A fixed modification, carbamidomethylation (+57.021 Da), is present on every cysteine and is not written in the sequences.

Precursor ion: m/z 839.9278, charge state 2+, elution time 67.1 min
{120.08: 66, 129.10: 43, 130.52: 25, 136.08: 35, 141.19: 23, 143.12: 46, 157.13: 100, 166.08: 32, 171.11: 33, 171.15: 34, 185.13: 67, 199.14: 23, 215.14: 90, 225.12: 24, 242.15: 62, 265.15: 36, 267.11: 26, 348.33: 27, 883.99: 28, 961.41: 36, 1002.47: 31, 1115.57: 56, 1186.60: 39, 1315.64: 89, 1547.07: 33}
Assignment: ALGISPFHEYAEVVF 0.99
PTMs: none
Chemical formula: C81H115N17O22
Backbone bonds with an ion: 7 of 14
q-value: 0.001
Cleavage: one end was not made by the enzyme
Peak annotations:
a2: 157.13
b12: 1315.64
b2: 185.13
immonium F: 120.08
b3: 242.15
b10: 1115.57
int(LG-CO): 143.12
b11: 1186.60
y2: 265.15
immonium Y: 136.08
int(VV-CO): 171.15
int(LG): 171.11
y1: 166.08
int(VV): 199.14

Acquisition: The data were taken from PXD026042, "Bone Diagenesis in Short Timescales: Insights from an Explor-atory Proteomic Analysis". Biological source: Rattus rattus. Sample conditions: material: limb bone; extract: acid-insoluble guanidine hydrochloride extract. The sample was digested using trypsin. Analysis was carried out on Q Exactive HF.